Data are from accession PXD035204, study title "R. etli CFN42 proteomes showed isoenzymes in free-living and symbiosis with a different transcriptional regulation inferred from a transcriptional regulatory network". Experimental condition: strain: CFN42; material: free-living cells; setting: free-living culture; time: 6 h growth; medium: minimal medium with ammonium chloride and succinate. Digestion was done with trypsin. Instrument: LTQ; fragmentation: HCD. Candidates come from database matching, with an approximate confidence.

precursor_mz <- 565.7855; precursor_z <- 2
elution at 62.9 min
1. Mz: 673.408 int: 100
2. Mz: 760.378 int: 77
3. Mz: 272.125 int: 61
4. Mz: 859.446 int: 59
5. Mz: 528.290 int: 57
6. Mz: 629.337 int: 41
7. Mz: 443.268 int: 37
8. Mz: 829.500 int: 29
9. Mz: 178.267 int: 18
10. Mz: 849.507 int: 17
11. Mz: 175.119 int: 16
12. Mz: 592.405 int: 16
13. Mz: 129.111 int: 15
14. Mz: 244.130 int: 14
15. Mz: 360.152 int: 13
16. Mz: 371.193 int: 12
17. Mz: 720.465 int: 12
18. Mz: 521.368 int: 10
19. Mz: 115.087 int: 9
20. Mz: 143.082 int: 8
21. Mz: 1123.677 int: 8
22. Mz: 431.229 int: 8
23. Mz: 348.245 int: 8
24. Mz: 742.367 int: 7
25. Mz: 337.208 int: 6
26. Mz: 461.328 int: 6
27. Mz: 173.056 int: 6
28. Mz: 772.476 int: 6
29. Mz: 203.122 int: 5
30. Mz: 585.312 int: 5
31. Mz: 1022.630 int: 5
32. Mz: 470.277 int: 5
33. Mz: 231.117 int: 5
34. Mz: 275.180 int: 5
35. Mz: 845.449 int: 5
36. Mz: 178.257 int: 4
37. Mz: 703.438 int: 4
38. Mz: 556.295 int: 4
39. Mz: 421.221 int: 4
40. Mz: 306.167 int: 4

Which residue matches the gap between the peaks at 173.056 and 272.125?
Subtraction gives 99.069, which matches the residue mass of valine (V) (99.068).

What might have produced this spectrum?
DGVVMTPAANR [0.99]

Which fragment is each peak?
115.087 → internal AA-28
143.082 → internal AA
173.056 → b2
175.119 → y1
203.122 → internal VM-28
231.117 → internal VM
244.130 → a3
272.125 → b3
306.167 → y6-18(2+)
371.193 → b4
421.221 → y8-18(2+)
528.290 → y5
629.337 → y6
742.367 → y7-18
760.378 → y7
859.446 → y8